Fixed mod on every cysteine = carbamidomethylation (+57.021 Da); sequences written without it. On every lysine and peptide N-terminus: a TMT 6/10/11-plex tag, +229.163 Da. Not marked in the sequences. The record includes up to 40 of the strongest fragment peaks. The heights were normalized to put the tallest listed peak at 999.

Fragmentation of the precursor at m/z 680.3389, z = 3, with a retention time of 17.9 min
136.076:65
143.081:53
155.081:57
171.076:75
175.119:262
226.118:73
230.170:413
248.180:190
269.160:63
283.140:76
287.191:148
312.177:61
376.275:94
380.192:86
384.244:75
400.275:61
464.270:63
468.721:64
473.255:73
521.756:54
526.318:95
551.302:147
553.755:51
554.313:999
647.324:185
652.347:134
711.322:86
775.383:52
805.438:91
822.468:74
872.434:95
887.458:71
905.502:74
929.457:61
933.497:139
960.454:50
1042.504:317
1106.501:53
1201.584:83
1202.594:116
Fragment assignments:
y1 +R	175.119
y6	711.322
y8^2 +PQ	468.721
y10 +P(+15.99)G	1106.501
y10^2	553.755
b1 +G	287.191
b2 +P	384.244
b4 +P(+15.99)G	554.313
b7 +PPG	805.438
b8 +Q	933.497
y6-CH4SO	647.324
y7-CH4SO	775.383
y8-CH4SO	872.434
y9-CH4SO	929.457
y10-CH4SO	1042.504
y10-CH4SO^2	521.756
a4	526.318
a8	905.502
int PGQ	283.140
int PPGQ	380.192
intact tag	230.170
Candidates: {"GPP(+15.99)GPPGQP(+15.99)GPQGFQGM(+15.99)R": "35%"}

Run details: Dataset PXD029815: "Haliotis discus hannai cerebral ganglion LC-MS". Material from Haliotis discus hannai was analysed. Conditions of this sample: run type: fraction series; material: cerebral ganglion; time of day: 00:00 (group D) and 12:00 (group L) mixed in TMT set. Proteolysis: trypsin. Acquired on LTQ FT with HCD.